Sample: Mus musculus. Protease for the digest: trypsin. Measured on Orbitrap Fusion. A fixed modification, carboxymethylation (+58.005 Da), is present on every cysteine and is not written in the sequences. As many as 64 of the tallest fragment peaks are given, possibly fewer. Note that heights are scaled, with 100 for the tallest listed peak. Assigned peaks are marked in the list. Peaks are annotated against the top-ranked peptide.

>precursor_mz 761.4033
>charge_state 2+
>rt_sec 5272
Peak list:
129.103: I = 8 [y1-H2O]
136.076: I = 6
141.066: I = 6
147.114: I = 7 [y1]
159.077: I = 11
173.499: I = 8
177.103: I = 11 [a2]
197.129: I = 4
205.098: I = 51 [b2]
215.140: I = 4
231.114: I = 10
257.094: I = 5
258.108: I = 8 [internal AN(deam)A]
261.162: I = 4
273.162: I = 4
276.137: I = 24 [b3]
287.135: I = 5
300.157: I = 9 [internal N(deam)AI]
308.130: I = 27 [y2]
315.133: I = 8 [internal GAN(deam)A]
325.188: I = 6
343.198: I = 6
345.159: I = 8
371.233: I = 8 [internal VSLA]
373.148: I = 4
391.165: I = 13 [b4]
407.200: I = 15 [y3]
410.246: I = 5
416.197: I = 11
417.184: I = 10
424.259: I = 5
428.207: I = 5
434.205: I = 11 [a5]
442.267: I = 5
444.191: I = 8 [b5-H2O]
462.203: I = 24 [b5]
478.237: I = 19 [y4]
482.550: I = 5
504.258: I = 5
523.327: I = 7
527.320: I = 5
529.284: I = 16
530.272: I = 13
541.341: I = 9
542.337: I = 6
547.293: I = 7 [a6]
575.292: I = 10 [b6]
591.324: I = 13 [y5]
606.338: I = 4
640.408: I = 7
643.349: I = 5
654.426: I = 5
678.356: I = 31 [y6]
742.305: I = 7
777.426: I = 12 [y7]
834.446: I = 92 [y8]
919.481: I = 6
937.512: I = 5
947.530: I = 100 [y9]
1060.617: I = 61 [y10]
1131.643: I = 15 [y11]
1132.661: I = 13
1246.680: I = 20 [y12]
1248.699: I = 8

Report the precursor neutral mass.
That works out to 1520.792 Da: (m/z − 1.00728) × 2.

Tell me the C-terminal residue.
Residue: lysine (K).

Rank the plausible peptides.
FGAN(deam)AILGVSLAVCK 0.99

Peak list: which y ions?
y1, y2, y3, y4, y5, y6, y7, y8, y9, y10, y11 and y12.

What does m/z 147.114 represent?
m/z 147.114 = y1; the last residue (K), charge 1+.

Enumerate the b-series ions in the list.
b2, b3, b4, b5 and b6.